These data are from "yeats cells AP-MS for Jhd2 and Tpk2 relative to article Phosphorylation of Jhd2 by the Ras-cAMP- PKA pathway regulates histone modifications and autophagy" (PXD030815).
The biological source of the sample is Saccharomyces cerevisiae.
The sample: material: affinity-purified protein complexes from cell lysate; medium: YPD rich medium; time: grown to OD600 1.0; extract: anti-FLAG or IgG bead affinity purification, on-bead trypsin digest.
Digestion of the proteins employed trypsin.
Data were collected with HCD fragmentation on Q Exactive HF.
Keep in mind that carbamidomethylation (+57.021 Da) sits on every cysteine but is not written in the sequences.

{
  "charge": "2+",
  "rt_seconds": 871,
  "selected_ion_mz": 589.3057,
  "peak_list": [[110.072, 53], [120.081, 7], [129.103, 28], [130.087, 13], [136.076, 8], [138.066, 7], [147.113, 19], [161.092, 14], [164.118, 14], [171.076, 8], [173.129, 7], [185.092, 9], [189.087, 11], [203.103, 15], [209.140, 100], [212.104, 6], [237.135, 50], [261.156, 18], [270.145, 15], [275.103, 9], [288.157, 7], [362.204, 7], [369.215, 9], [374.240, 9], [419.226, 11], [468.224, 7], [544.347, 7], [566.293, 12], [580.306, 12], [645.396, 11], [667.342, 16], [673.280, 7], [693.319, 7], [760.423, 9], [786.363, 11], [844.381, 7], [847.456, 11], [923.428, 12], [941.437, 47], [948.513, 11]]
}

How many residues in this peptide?
11 amino acid residues.

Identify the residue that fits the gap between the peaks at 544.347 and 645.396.
The peaks are 101.049 apart, matching threonine (T) with residue mass 101.048.

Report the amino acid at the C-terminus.
Lysine [K].

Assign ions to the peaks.
y(1) +K at 147.11 | y(2) +N at 261.16 | y(3) +L at 374.24 | y(5) +GL at 544.35 | y(6) +T at 645.40 | y(7) +N[Deamidated] at 760.42 | y(8) +S at 847.46 | y(9) +T at 948.51 | y(1)-H2O at 129.10 | y(1)-NH3 at 130.09 | b(2)-H2O at 212.10 | b(7)-H2O at 673.28 | b(8)-H2O at 786.36 | prec-H2O²⁺ at 580.31

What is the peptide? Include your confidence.
QTTSN[Deamidated]TGLLNK
Reliability: 0.99

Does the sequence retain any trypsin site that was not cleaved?
There are none.

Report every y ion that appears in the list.
y1, y2, y3, y5, y6, y7, y8 and y9.

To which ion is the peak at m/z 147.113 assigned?
For m/z 147.113, the assignment is y(1): the last residue (K), charge 1+.

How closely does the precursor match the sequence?
Calculated m/z: 589.3066; error: -1.5 ppm.